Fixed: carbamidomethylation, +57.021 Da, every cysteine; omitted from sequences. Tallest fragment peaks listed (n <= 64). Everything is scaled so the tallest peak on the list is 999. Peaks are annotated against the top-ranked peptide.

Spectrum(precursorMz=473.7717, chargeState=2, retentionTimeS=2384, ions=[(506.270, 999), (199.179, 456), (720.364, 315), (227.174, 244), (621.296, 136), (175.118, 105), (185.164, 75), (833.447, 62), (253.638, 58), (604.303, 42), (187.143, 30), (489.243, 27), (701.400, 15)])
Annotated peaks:
175.118  y1
199.179  a2
227.174  b2
253.638  y4²⁺
489.243  y4-NH3
506.270  y4
621.296  y5
720.364  y6
833.447  y7
Proposed sequence: LLVDPYAR
Reliability: secure
Competing matches: -
Modified residues: none; Monoisotopic mass: 945.5284 Da; Error: +0.5 ppm; Explained intensity: 94%; Bonds covered: 5 of 7; Measured neutral mass: 945.529 Da; Residues the ladder does not order: P5-A7

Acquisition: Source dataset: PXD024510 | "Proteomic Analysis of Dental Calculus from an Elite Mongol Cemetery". Shotgun palaeoproteomics of ancient human dental calculus from Mongol-era elite individuals in permafrost burials was used to detect dietary proteins, especially milk proteins from yak, horse, cattle and sheep/goat. Calculus from 11 adult individuals was analysed, one run per individual, with no experimental groups. The sample: organism: Homo sapiens; material: dental calculus (archaeological); extract: SP3 protein extraction, trypsin digest. The proteins had been digested by trypsin.